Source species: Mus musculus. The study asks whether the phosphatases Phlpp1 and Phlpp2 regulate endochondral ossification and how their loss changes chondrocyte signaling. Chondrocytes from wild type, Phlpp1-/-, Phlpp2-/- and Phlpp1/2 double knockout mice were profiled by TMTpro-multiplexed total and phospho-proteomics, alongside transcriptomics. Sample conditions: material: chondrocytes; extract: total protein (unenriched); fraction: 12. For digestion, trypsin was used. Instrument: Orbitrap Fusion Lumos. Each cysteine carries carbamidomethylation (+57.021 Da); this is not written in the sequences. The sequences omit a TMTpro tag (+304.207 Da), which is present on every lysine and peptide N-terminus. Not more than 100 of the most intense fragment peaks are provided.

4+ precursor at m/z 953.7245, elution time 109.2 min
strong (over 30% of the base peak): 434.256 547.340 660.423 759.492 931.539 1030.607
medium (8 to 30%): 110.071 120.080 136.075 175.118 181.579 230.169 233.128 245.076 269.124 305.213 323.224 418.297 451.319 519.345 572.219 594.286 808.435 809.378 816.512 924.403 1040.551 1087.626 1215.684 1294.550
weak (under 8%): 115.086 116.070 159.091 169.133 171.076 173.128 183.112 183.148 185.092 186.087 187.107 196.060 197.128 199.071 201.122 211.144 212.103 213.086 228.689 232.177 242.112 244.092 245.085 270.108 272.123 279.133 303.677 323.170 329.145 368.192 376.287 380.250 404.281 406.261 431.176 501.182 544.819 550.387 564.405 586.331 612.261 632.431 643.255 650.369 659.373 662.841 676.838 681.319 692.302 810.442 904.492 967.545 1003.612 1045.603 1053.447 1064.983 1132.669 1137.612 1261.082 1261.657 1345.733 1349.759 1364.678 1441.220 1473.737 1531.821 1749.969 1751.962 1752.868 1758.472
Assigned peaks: 120.08 immonium F | 136.08 immonium Y | 175.12 y1+ | 305.21 whole tag | 406.26 a1+ | 434.26 b1+ | 586.33 y5+ | 594.29 b2+ | 681.32 b3+ | 809.38 b4+ | 924.40 b5+ | 1040.55 y16-H2O++ | 1053.45 b6+ | 1132.67 y8+ | 1294.55 b9-H2O+
Proposed peptide: ECSQDESTAAAIFTVQMDDYLGGKPVQSR
Confidence: 0.90
Modifications: only the fixed ones
Molecular formula: C150[13C]14H261N39[15N]4O56S2
Monoisotopic mass: 3810.8690 Da
Matched intensity: 19%
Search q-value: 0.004
From protein: Scinderin (Scin, Q60604)
Taxon: Mus musculus
Measured neutral mass: 3810.869 Da
Order taken from the database: S7-L21, G22-K24, P25-S28